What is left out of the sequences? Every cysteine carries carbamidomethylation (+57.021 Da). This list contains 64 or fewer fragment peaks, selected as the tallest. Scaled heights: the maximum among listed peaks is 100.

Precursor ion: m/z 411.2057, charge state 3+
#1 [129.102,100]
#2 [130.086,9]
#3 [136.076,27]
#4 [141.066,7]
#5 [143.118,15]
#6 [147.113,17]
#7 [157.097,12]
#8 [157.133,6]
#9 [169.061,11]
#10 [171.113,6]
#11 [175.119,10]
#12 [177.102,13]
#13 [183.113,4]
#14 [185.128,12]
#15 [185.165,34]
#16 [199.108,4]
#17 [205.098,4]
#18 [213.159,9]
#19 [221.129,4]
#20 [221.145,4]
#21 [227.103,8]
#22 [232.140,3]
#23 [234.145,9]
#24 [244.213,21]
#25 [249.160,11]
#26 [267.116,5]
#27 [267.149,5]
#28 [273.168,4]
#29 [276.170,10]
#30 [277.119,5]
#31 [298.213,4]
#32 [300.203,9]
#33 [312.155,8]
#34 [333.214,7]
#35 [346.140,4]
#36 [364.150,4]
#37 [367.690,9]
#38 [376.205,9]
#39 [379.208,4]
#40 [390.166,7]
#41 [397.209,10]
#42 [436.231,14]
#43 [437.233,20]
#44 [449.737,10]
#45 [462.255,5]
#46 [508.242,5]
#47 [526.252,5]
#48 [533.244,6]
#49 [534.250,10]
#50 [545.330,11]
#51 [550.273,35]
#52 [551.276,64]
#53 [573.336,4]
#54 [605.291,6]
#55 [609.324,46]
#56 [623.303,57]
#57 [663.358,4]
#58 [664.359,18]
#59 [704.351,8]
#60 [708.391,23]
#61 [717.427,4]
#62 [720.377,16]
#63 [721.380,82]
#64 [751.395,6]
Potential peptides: {"EGFFKPEYSK": "high, 99%"}
Modified residues: none | Molecular formula: C59H82N12O17 | Calculated mass: 1230.5921 Da | Mass error: +2.6 ppm | Bond coverage: 7 of 9 | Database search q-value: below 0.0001 | Protein match: valine--tRNA ligase (EHI_033680, C4M431) | Protein's organism: Entamoeba histolytica | Order taken from the database: E1-F3
What each peak is:
y1-H2O 129.10
y5 623.30
immonium Y 136.08
y1 147.11
b2-H2O 169.06
y7++ 449.74
y3 397.21
b9-H2O++ 534.25
y2 234.15
y1-NH3 130.09
y6++ 376.21
y6-NH3++ 367.69
y5++ 312.16
int PEY 390.17
y6 751.40
y5-H2O 605.29
y4 526.25
y4-H2O 508.24
y3++ 199.11
Likely interfering peptide: VGINGFGR, 2+, precursor 410.23. Ions: b2 157.10, y1 175.12, y2 232.14, y3 379.21, y4 436.23, y5 550.27, y6 663.36, y7 720.38

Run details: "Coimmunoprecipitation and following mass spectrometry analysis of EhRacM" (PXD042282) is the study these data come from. Taxon: Entamoeba histolytica HM-1:IMSS. The sample: strain: HM-1:IMSS; material: trophozoites; genotype: HA-EhRacM overexpression; treatment: DSP crosslinking; medium: BIS medium; extract: anti-HA co-immunoprecipitation eluate. Peptides were generated by digestion with trypsin. Acquired on Orbitrap Fusion Lumos.